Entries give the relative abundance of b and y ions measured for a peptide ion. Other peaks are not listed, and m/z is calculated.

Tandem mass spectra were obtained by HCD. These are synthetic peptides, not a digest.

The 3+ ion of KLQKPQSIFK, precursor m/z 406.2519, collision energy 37
147.113 68 y1+
242.186 10 b2+
294.181 67 y2+
298.200 2 b5++
360.208 12 y6++
362.229 1 b6++
370.245 22 b3+
405.745 4 b7++
407.265 10 y3+
424.255 5 y7++
494.297 38 y4+
498.340 8 b4+
544.827 1 y9++
622.356 11 y5+
719.409 100 y6+
723.451 2 b6+
810.483 4 b7+
847.504 19 y7+
975.562 1 y8+

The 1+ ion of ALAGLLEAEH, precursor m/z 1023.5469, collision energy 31
156.077 100 y1+
185.128 7 b2+
285.119 29 y2+
313.187 60 b4+
356.156 68 y3+
426.271 71 b5+
485.199 42 y4+
539.355 14 b6+
598.283 26 y5+
668.398 14 b7+
711.367 5 y6+
739.435 7 b8+
768.389 5 y7+
839.426 6 y8+

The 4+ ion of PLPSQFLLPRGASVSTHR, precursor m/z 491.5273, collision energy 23
156.593 1 y2++
175.119 1 y1+
207.116 1 y3++
211.144 16 b2+
250.632 2 y4++
253.137 1 y7+++
300.167 1 y5++
312.178 1 y2+
343.683 1 y6++
356.528 1 y10+++
394.223 1 y11+++
395.229 1 b4+
413.226 2 y3+
431.918 1 y12+++
480.941 1 y13+++
500.258 5 y4+
523.287 3 b5+
523.627 1 y14+++
534.289 11 y10++
552.637 1 y15+++
584.988 100 y16+++
590.831 10 y11++
599.326 1 y5+
622.683 3 y17+++
639.372 1 b12++
647.373 8 y12++
670.356 3 b6+
682.888 4 b13++
720.907 7 y13++
732.422 1 b14++
775.938 1 b15++
783.440 1 b7+
784.936 4 y14++
828.452 5 y15++
896.524 1 b8+

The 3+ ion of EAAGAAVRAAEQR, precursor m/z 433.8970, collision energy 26
175.119 1 y1+
201.087 4 b2+
252.132 1 y4++
272.124 1 b3+
303.178 8 y2+
329.146 1 b4+
365.701 5 y6++
415.236 16 y7++
432.220 2 y3+
450.754 62 y8++
486.273 37 y9++
503.257 1 y4+
514.783 100 y10++
550.302 55 y11++
574.294 1 y5+
585.821 6 y12++
726.389 1 b8+
797.426 1 b9+
868.464 1 b10+

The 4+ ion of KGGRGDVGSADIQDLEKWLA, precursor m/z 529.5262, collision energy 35
186.124 1 b2+
203.139 5 y2+
243.133 1 b8+++
286.151 2 b6++
334.165 1 b11+++
335.685 1 b7++
364.196 1 b8++
371.860 1 b12+++
380.224 1 y6++
389.218 2 y3+
407.712 7 b9++
414.546 1 b13+++
443.230 11 b10++
452.888 1 b14+++
500.744 100 b11++
517.313 4 y4+
557.286 17 b12++
571.295 4 b6+
621.315 4 b13++
638.322 1 b18+++
646.356 5 y5+
678.829 13 b14++
727.385 2 b8+
735.371 4 b15++
759.440 2 y6+
799.892 6 b16++
814.417 1 b9+
863.940 3 b17++
874.467 4 y7+
885.454 1 b10+
956.979 1 b18++
1000.481 7 b11+
1113.565 1 b12+

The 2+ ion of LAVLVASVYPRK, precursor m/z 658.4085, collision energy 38
147.113 5 y1+
185.128 69 b2+
284.197 83 b3+
303.214 2 y2+
375.219 2 y6++
397.281 17 b4+
400.267 14 y3+
410.737 3 y7++
460.272 3 y8++
496.349 1 b5+
516.814 2 y9++
563.330 17 y4+
662.398 13 y5+
749.430 46 y6+
820.468 100 y7+
919.536 71 y8+
1032.620 37 y9+
1131.688 10 y10+
1202.726 3 y11+

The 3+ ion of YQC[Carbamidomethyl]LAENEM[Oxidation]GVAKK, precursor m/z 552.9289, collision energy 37
147.113 43 y1+
275.208 39 y2+
292.129 100 b2+
325.189 6 y6++
346.245 65 y3+
389.710 2 y7++
445.313 13 y4+
446.731 12 y8++
452.160 50 b3+
502.335 77 y5+
511.253 11 y9++
546.771 23 y10++
565.244 12 b4+
603.313 13 y11++
636.281 11 b5+
649.370 41 y6+
683.329 18 y12++
765.324 3 b6+
778.413 21 y7+
892.456 33 y8+
1021.498 27 y9+
1092.535 44 y10+
1205.620 3 y11+

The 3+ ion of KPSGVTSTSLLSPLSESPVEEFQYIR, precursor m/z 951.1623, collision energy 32
157.097 9 b3++
175.119 36 y1+
226.155 8 b2+
288.203 14 y2+
313.187 6 b3+
423.222 3 b9++
428.222 5 y6++
451.266 21 y3+
469.277 10 b5+
479.764 5 b10++
536.306 3 b11++
570.325 8 b6+
579.325 17 y4+
579.822 8 b12++
590.803 24 y9++
628.348 12 b13++
634.320 10 y10++
657.357 6 b7+
684.890 3 b14++
726.393 26 y5+
728.406 5 b15++
758.404 7 b8+
845.436 20 b9+
847.425 11 y14++
855.436 26 y6+
958.520 36 b10+
984.479 37 y7+
1071.604 32 b11+
1083.547 15 y8+
1158.636 50 b12+
1180.600 100 y9+
1267.632 43 y10+
1396.674 14 y11+
1455.805 3 b15+
1483.706 22 y12+
1596.790 4 y13+
1671.880 4 b17+
1693.843 11 y14+

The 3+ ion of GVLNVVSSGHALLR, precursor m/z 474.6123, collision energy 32
157.097 21 b2+
175.119 11 y1+
270.181 6 b3+
288.203 5 y2+
305.195 12 y5++
333.706 7 y6++
377.222 18 y7++
384.224 3 b4+
401.287 9 y3+
420.738 62 y8++
470.272 49 y9++
472.324 22 y4+
483.293 3 b5+
519.806 16 y10++
567.817 1 b12++
576.828 11 y11++
609.383 12 y5+
624.359 1 b13++
633.370 6 y12++
666.405 19 y6+
753.437 30 y7+
840.469 100 y8+
939.537 54 y9+
950.505 2 b10+
1038.605 7 y10+
1152.648 1 y11+

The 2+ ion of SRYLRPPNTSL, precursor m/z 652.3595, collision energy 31
219.134 16 y2+
244.140 15 b2+
531.277 14 y5+
586.812 32 b10++
628.330 100 y6+
676.389 33 b5+
784.431 19 y7+
897.515 22 y8+
1060.579 61 y9+